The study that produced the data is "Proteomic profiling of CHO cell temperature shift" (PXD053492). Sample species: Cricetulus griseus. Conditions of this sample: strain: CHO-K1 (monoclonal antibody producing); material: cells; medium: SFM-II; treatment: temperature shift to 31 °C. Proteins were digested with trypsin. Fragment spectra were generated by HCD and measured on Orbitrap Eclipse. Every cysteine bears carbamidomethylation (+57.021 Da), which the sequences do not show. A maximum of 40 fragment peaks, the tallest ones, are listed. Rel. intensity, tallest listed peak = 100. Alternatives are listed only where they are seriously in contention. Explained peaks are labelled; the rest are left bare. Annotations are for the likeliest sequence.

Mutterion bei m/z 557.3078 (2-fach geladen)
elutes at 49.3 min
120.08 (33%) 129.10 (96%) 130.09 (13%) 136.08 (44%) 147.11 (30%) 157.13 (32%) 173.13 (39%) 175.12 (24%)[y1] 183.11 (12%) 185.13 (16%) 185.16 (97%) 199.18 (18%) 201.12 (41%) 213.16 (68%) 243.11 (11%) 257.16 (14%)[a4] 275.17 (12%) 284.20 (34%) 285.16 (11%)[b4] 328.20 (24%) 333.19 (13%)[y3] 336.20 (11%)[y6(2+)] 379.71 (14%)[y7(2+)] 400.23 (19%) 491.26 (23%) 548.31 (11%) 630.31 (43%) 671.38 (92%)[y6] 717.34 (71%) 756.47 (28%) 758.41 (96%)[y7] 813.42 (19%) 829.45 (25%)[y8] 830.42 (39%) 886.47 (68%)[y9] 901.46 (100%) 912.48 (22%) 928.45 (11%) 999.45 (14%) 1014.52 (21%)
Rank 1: GGLGASPLQSAR
Confidence in the match: strong
Runners-up: nothing close
Calculated monoisotopic mass: 1112.5938 Da | Intensity explained: 26% | Cleavages seen: 6 of 11 | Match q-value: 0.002 | Residues the ladder does not order: G1-L3, P7-Q9, S10-A11
Apparently also in the isolation window: VLAISPEEQK (2+), giving y1 147.11, b2 213.16, y2 275.17, y5 630.31, y6 717.34, y7 830.42, y8 901.46